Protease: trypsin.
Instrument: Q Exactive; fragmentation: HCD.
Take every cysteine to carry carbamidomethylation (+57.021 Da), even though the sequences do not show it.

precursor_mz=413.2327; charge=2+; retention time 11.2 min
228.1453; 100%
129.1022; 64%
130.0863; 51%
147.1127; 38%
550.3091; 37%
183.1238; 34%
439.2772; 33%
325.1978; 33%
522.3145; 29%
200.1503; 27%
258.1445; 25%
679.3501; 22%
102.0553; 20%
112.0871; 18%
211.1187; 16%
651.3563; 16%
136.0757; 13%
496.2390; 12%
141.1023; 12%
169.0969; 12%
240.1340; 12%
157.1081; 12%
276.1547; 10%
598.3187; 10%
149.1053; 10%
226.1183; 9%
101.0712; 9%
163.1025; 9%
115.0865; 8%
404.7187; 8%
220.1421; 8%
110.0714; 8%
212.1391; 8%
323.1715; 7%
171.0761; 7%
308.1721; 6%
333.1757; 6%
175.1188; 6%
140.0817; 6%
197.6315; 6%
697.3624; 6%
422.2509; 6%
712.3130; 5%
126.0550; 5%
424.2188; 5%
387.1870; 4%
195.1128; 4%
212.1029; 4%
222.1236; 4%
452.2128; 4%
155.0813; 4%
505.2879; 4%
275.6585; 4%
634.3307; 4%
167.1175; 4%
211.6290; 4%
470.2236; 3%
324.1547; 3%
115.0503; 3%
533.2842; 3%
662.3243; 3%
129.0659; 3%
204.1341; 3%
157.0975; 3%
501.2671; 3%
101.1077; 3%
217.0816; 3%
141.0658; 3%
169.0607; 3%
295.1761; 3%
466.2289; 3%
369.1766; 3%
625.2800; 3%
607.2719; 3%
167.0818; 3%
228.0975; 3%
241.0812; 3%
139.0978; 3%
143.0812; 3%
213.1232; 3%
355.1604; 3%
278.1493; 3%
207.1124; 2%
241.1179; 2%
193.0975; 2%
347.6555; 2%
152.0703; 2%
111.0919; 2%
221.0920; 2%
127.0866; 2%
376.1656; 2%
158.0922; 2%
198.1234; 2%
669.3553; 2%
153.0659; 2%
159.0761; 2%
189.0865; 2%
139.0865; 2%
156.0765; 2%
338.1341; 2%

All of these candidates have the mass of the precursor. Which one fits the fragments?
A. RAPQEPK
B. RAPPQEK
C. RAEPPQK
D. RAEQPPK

It's B: RAPPQEK. b and y ions matched: 7 for A, 12 for B, 6 for C and 5 for D.

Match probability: 99%
Peak labels:
m/z 228.1453: b(2)
m/z 129.1022: y(1)-H2O
m/z 130.0863: y(1)-NH3
m/z 147.1127: y(1)
m/z 550.3091: b(5)
m/z 325.1978: b(3)
m/z 522.3145: a(5)
m/z 200.1503: a(2)
m/z 258.1445: y(2)-H2O
m/z 679.3501: b(6)
m/z 102.0553: imm E
m/z 112.0871: imm R-NH3
m/z 211.1187: b(2)-NH3
m/z 651.3563: a(6)
m/z 141.1023: internal-AP-CO
m/z 169.0969: internal-AP
m/z 276.1547: y(2)
m/z 598.3187: y(5)
m/z 226.1183: internal-PQ
m/z 101.0712: imm Q
m/z 404.7187: p-NH3^2
m/z 323.1715: internal-PPQ
m/z 308.1721: b(3)-NH3
m/z 422.2509: b(4)
m/z 387.1870: y(3)-NH3
m/z 195.1128: internal-PP
m/z 452.2128: internal-PPQE
m/z 275.6585: b(5)^2
m/z 167.1175: internal-PP-CO
m/z 211.6290: b(4)^2
m/z 533.2842: b(5)-NH3
m/z 662.3243: b(6)-NH3
m/z 501.2671: y(4)
m/z 101.1077: imm K
m/z 355.1604: internal-PQE
m/z 198.1234: internal-PQ-CO
m/z 669.3553: y(6)